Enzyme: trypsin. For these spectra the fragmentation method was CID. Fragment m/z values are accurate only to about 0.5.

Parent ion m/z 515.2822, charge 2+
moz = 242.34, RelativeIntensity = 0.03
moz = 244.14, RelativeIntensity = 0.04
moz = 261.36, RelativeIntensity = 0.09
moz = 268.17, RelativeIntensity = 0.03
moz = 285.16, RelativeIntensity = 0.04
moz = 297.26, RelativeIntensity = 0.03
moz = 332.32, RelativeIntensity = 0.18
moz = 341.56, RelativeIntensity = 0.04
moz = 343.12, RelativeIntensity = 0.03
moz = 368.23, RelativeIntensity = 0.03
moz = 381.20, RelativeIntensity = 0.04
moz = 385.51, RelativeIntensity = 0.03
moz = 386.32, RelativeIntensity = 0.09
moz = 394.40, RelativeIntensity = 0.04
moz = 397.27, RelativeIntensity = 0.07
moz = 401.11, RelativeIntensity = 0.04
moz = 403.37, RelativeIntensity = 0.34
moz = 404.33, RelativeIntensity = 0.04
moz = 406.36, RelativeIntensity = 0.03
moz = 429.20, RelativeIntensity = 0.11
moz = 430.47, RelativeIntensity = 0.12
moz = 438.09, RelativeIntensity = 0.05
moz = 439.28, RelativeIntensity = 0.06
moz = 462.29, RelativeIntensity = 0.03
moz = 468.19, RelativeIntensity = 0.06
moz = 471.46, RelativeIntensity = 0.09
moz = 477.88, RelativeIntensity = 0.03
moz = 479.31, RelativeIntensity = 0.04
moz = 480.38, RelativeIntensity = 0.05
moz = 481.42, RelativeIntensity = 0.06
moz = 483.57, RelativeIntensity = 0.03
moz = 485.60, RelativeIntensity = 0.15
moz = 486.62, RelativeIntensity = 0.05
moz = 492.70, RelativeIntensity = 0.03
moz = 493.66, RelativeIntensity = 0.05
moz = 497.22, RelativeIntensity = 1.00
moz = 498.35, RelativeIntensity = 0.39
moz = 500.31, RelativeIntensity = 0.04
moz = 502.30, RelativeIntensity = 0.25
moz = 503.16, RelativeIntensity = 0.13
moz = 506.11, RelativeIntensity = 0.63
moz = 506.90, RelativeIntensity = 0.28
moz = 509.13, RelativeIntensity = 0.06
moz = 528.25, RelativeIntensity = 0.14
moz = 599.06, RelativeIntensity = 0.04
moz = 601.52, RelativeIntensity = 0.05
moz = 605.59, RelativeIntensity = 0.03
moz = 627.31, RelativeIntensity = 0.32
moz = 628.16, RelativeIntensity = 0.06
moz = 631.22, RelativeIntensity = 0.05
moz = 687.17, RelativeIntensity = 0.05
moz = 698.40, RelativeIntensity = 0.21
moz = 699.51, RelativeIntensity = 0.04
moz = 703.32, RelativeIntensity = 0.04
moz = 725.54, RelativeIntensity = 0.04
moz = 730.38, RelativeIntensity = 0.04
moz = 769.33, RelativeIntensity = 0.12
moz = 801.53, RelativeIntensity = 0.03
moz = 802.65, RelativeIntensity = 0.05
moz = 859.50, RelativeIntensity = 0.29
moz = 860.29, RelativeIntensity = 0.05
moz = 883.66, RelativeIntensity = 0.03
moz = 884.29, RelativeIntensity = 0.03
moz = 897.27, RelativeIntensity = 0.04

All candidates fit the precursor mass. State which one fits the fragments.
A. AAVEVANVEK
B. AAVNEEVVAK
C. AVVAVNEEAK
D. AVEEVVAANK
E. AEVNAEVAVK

Option D. Matching b and y ions: 4 for A, 5 for B, 5 for C, 15 for D and 4 for E.

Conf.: 0.99
Peak annotations:
ion	m/z
y2-NH3	244.14
y2	261.36
y3	332.32
y4-NH3	386.32
y4	403.37
y4 isotope	404.33
b4	429.20
y8++	430.47
a5	500.31
y5	502.30
precursor-H2O++	506.11
b5	528.25
b6	627.31
b6 isotope	628.16
b7	698.40
b7 isotope	699.51
y7	730.38
b8	769.33
y8	859.50